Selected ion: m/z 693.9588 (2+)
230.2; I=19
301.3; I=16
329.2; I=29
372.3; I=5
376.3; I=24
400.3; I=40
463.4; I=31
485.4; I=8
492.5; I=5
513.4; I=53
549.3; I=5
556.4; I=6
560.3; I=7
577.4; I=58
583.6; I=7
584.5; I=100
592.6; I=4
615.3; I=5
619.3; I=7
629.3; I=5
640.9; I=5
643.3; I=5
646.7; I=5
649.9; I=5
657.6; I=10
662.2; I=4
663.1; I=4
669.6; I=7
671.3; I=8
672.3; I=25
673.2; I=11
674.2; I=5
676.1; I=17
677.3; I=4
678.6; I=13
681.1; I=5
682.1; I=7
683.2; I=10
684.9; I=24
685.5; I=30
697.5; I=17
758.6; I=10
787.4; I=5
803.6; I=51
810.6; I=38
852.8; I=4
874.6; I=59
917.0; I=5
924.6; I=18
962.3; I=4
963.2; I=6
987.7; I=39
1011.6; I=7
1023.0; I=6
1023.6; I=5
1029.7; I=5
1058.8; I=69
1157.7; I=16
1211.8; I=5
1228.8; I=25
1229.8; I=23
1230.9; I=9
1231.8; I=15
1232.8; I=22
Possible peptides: {"[TMT6plex]-VALALLNSK[TMT6plex]": "confident"}
PTMs: a TMT 6/10/11-plex tag on the N-terminus and a TMT 6/10/11-plex tag on K9; Chemical formula: C58[13C]8H117N13[15N]2O16; Intensity explained: 64%; Bond coverage: 8 of 8; Taxon: Homo sapiens; Measured neutral mass: 1385.903 Da; Order taken from the database: none
Assignments: 584.5 b4; 1058.8 y8; 874.6 y6; 577.4 y3; 513.4 b3; 803.6 y5; 400.3 b2; 987.7 y7; 810.6 b6; 463.4 y2; 329.2 b1; 376.3 y1; 684.9 precursor-H2O++; 924.6 b7; 697.5 b5; 301.3 a1; 485.4 a3; 1011.6 b8; 669.6 a5; 560.3 y3-NH3; 372.3 a2

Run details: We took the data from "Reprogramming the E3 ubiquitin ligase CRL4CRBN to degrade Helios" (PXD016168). Organism: Homo sapiens. Experimental condition: run type: fraction series; strain: Jurkat; material: cells; health: T-cell acute lymphoblastic leukemia cell line; time: 4 hours; tmt channels: vehicle (DMSO) x3, ALV1 1 µM, ALV2 1 µM; fraction: 8. The proteins had been digested by trypsin. Instrument = Orbitrap Fusion Lumos; fragmentation = CID. Expect fragment mass errors of up to 0.5 m/z.